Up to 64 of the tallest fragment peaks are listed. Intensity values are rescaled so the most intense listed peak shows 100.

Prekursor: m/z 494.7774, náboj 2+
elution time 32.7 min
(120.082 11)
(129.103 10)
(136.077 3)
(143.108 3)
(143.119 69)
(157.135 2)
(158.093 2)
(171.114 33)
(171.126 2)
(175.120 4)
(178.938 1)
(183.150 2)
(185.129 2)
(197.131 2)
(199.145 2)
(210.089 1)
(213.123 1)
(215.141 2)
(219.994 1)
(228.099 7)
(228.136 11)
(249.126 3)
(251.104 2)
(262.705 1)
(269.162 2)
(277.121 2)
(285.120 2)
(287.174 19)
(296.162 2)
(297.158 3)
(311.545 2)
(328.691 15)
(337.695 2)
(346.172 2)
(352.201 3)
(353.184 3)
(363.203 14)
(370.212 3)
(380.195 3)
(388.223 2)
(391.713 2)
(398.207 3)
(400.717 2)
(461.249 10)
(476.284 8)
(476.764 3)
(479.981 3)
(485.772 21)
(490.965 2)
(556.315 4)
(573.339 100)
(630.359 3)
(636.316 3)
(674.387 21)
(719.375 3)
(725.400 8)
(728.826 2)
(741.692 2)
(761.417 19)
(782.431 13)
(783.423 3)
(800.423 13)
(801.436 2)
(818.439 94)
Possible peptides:
#1 GLGSTPLTSR - 99%
Modifications: none
Calculated mass: 987.5349 Da
Error: +5.4 ppm
Bond coverage: 7 of 9
Protein: Nucleoporin NUP35 (NUP35, Q8NFH5)
Neutral mass: 987.540 Da
Residues the ladder does not order: G1-L2, T8-S9
Annotation: 175.12 y1; 363.20 y3; 476.28 y4; 573.34 y5; 287.17 y5^2; 674.39 y6; 337.70 y6^2; 761.42 y7; 818.44 y8; 171.11 b2; 228.14 b3; 158.09 y1-17; 346.17 y3-17; 556.32 y5-17; 328.69 y6-18^2; 800.42 y8-18; 400.72 y8-18^2; 297.16 b4-18; 398.21 b5-18; 143.12 a2; 485.77 parent-18^2; 197.13 int LT-18; 215.14 int LT

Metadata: Sample species: Homo sapiens. Precursors were fragmented using HCD.